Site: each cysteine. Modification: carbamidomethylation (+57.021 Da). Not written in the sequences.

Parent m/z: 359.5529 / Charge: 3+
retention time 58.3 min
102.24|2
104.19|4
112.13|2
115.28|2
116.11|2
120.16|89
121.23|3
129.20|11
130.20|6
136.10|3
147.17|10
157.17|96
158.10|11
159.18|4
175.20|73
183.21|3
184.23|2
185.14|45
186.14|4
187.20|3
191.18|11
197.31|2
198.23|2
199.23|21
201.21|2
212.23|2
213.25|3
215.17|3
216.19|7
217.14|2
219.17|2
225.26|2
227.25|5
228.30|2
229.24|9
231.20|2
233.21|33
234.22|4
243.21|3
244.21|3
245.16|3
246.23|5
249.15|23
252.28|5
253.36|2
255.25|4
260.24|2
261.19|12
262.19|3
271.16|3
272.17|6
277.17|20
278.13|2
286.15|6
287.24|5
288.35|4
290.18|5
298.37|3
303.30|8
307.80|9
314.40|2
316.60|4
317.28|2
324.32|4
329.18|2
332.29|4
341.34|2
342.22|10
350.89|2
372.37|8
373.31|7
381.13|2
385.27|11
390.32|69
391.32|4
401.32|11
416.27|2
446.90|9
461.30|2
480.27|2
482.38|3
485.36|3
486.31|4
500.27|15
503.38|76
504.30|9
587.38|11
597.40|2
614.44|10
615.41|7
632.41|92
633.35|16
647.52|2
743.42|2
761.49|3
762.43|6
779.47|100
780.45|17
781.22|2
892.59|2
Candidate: IALFELSKR (confident, 99%)
Formula: C50H85N13O13
Intensity explained: 63%
Bond coverage: 8 of 8
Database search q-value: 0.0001
Precursor neutral mass: 1075.637 Da
Assigned peaks:
| m/z | ion |
|---|---|
| 779.47 | y6 |
| 157.17 | a2 or y1-H2O |
| 632.41 | y5 |
| 120.16 | F immonium |
| 503.38 | y4 |
| 175.20 | y1 |
| 390.32 | y3 |
| 185.14 | b2 |
| 780.45 | y6 iso1 |
| 633.35 | y5 iso1 |
| 614.44 | y5-H2O |
| 504.30 | y4 iso1 |
| 307.80 | y5-H2O 2+ |
| 446.90 | y7 2+ |
| 303.30 | y2 |
| 252.28 | y4 2+ |
| 391.32 | y3 iso1 |
| 482.38 | y8 2+ |
| 892.59 | y7 |

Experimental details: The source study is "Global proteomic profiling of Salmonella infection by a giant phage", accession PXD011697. The sample comes from Salmonella phage SPN3US. Sample conditions: material: cells; medium: M9CA medium with glucose. Protein digestion was performed with trypsin. Measurements were performed with Orbitrap Fusion Lumos as the instrument. Fragment m/z values are accurate only to about 0.5.